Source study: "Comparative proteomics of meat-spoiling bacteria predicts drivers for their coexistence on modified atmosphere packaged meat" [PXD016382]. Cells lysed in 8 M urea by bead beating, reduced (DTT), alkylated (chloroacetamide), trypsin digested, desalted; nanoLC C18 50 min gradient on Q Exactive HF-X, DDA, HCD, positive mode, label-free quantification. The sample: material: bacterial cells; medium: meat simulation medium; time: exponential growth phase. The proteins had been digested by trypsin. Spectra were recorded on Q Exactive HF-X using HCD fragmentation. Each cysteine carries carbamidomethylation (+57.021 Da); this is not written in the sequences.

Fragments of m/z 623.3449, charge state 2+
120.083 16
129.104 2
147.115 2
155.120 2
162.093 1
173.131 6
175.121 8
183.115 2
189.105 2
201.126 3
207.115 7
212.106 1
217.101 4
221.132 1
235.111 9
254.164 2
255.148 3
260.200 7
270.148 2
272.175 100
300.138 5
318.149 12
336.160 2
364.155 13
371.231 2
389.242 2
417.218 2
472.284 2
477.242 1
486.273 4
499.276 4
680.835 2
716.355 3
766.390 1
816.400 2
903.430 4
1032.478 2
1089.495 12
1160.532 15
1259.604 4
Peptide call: QTVAYSNLPPR (tentative)
Annotated peaks:
175.121  y1
212.106  b2-H2O
255.148  y2-NH3
272.175  y2